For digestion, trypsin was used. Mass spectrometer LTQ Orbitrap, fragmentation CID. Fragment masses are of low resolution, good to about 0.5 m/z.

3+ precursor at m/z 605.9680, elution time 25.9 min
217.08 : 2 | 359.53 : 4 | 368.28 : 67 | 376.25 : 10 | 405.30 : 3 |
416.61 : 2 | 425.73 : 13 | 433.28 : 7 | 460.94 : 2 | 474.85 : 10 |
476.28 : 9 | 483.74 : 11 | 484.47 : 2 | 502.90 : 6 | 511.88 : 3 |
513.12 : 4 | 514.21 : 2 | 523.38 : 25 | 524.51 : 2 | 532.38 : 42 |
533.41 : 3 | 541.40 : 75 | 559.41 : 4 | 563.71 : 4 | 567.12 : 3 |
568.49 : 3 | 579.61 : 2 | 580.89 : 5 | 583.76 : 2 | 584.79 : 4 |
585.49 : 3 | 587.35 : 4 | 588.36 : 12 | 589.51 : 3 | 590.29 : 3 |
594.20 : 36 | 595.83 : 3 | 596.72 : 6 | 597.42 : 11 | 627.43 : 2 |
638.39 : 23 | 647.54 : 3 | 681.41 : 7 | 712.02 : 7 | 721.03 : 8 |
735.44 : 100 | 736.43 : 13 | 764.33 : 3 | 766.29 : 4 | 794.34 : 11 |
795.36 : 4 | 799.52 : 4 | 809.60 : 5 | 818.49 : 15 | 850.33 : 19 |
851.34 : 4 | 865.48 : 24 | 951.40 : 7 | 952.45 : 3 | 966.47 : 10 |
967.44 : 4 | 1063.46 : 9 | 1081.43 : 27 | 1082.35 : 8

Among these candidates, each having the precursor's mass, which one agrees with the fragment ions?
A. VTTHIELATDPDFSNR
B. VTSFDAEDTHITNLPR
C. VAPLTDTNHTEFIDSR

Final answer: A, VTTHIELATDPDFSNR.

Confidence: high
Assignments: 368.28 y(6)²⁺, 376.25 y(3), 425.73 y(7)²⁺, 433.28 b(8)²⁺, 474.85 b(9)-H2O²⁺, 476.28 y(8)²⁺, 483.74 b(9)²⁺, 511.88 y(9)²⁺, 523.38 y(4), 524.51 y(4) M+1, 532.38 b(10)-H2O²⁺, 541.40 b(10)²⁺, 568.49 y(10)²⁺, 638.39 y(5) or b(12)-H2O²⁺, 647.54 b(12)²⁺, 681.41 b(6), 721.03 b(13)²⁺, 735.44 y(6), 736.43 y(6) M+1, 764.33 b(14)²⁺, 794.34 b(7), 795.36 b(7) M+1, 850.33 y(7), 851.34 y(7) M+1, 865.48 b(8), 951.40 y(8), 952.45 y(8) M+1, 966.47 b(9), 967.44 b(9) M+1, 1063.46 b(10)-H2O, 1081.43 b(10), 1082.35 b(10) M+1